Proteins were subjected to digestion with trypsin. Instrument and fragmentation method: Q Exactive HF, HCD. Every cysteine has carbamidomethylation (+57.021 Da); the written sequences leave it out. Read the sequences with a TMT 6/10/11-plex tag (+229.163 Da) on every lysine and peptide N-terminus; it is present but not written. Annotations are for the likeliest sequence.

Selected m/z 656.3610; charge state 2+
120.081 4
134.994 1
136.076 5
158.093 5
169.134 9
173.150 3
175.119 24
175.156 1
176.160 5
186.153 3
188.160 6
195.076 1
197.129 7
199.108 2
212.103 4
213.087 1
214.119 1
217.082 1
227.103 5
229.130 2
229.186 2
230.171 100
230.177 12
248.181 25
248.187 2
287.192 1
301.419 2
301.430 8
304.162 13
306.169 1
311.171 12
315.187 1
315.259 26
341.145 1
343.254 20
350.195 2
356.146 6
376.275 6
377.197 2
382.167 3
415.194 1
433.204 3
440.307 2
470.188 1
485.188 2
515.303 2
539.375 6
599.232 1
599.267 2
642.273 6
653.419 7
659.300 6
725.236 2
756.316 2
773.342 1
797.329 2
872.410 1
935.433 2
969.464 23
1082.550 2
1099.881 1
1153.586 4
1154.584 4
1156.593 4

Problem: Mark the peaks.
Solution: 175.119 [y1], 304.162 [y2], 433.204 [y3], 659.300 [y5], 773.342 [y6], 872.410 [y7], 969.464 [y8], 343.254 [b1], 440.307 [b2], 539.375 [b3], 653.419 [b4], 158.093 [y1-NH3], 415.194 [y3-H2O], 642.273 [y5-NH3], 756.316 [y6-NH3], 315.259 [a1], 311.171 [PVN internal], 341.145 [NPE internal], 356.146 [PEE internal], 470.188 [NPEE internal], 485.188 [PEEE internal], 230.171 [whole tag]

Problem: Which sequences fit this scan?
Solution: IPVNPEEER (very high, 99%)

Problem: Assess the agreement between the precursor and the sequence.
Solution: theoretical_mz=656.3589; error=+3.1 ppm.

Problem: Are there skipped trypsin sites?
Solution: No missed cleavages.

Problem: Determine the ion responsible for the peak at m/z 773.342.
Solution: Ion: y6. m/z: 773.342. Corresponds to the last 6 residues (NPEEER), charge 1+.